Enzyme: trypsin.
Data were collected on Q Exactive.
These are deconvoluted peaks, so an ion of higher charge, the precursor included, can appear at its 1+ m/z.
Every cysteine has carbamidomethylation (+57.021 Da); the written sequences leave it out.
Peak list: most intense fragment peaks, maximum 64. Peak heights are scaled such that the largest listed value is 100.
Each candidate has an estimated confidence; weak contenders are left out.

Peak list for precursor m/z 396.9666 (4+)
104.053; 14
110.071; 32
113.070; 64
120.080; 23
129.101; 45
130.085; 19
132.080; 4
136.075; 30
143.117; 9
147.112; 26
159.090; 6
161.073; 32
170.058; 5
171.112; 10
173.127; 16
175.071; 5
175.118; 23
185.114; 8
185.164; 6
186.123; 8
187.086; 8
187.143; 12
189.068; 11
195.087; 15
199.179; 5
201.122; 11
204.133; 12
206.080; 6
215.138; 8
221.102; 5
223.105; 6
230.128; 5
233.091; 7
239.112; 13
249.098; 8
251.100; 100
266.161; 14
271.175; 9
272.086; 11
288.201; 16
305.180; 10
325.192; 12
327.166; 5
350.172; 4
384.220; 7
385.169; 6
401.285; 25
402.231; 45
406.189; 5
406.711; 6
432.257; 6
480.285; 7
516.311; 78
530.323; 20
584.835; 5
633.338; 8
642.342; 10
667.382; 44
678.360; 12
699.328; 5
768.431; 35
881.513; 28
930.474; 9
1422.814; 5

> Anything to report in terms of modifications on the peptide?
No modifications to list.

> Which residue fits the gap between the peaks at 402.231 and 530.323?
Delta = 128.092; match: lysine (K) (residue mass 128.095).

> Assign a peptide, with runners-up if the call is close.
#1 IGMDSSILTHKPTGK | 0.99

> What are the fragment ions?
104.053	imm M
110.071	imm H
129.101	y1-H2O
130.085	y1-NH3
143.117	a2
147.112	y1
171.112	b2
186.123	y2-H2O
204.133	y2
305.180	y3
325.192	y6-H2O(2+)
384.220	y4-H2O
402.231	y4
432.257	y8-H2O(2+)
530.323	y5
584.835	y11(2+)
633.338	y12-H2O(2+)
642.342	y12(2+)
667.382	y6
768.431	y7
881.513	y8